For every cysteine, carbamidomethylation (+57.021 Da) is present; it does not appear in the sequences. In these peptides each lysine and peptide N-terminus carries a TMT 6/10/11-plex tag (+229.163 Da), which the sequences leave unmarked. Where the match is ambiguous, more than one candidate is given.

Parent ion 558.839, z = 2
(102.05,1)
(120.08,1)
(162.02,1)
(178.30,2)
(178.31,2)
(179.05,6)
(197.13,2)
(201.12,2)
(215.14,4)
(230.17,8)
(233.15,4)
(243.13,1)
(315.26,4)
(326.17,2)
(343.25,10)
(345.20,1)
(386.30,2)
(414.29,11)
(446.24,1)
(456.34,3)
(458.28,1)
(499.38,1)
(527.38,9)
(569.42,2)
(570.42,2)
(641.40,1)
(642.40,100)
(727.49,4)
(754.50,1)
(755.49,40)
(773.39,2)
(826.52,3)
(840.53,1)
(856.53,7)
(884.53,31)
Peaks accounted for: 102.05 y1-18; 215.14 y2-18; 230.17 cleaved tag; 233.15 y2; 243.13 internal IE; 315.26 a1; 343.25 b1; 386.30 a2; 414.29 b2; 499.38 a3; 527.38 b3; 642.40 b4; 727.49 a5; 755.49 b5; 856.53 a6; 884.53 b6
Peptide matches:
1. LALDIEIT: secure, 99%
Modifications: only the fixed ones; Chemical formula: C48[13C]4H90N9[15N]O16; Share of listed intensity explained: 87%; Bond coverage: 6 of 7; Protein match: Keratin, type II cytoskeletal 8 (Krt8, P11679); Taxon: Mus musculus; Measured neutral mass: 1115.663 Da; Peptide ends: one end was not made by the enzyme; Order not shown by the fragments: I7-T8

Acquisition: Sampled organism(s): Mus musculus. Recorded for this sample: material: jejunal tissue. For digestion, trypsin was used. Data were collected with HCD fragmentation on Orbitrap Fusion Lumos.